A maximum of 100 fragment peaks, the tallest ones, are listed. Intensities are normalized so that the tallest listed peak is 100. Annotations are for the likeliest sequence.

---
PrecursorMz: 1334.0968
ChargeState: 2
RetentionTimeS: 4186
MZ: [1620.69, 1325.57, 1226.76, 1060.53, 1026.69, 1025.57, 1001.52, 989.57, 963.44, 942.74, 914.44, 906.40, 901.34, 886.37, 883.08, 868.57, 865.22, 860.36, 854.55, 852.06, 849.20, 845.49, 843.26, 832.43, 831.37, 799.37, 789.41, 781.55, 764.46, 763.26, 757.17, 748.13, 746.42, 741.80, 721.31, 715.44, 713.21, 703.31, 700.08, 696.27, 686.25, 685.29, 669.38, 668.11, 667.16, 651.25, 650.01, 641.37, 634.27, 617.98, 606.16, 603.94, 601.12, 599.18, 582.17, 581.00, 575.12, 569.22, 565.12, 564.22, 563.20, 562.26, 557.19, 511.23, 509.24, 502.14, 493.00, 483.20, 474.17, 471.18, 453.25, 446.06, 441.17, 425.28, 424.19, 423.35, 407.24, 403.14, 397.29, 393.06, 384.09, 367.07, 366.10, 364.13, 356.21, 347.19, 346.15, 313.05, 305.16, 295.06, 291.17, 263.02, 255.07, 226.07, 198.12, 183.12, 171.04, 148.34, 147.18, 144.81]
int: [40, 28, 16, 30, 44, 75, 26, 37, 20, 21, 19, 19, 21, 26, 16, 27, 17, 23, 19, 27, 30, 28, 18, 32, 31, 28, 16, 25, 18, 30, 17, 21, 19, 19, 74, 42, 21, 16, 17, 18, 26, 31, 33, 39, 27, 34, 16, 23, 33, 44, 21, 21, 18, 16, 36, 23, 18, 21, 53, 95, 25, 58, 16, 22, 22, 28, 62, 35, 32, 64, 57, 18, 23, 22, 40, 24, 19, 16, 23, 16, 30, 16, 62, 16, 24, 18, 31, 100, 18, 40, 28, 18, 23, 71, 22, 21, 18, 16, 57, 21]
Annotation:
y1: 147.18
b2-H2O: 198.12
b3-H2O: 295.06
b3: 313.05
y3: 346.15
b4-NH3: 424.19
b4: 441.17
y4: 474.17
b5-NH3: 511.23
b6-NH3: 582.17
b6: 599.18
y5: 634.27
b7: 686.25
y6-H2O: 703.31
y6: 721.31
b8: 799.37
y7-H2O: 831.37
y8: 906.40
y9: 963.44
y10: 1060.53
y24++: 1226.76
y16: 1620.69
Sequence: QSPQSASLTFGEGTESPGGQSC(+57.02)QQAK
How sure: 0.99
Next best: -
Elemental formula: C108H171N33O44S
Monoisotopic mass: 2666.1878 Da
Precursor error: -3.3 ppm
Cleavages seen: 15 of 25
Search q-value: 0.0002
Protein match: FERM, ARHGEF and pleckstrin domain-containing protein 1 (Farp1, F8VPU2)
Position in protein: 388-413
Taxon: Mus musculus

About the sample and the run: organism=Mus musculus. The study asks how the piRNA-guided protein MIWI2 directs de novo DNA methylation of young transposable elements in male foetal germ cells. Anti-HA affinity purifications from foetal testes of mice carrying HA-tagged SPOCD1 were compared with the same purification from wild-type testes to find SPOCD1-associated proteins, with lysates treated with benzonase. Sample details: material: foetal testis; time: embryonic day 16.5; genotype: wild type; treatment: benzonase; extract: anti-HA immunoprecipitation. The protein sample was treated with trypsin for digestion. Fragmentation by HCD; spectra measured on Orbitrap Fusion Lumos. Expect fragment mass errors of up to 0.5 m/z.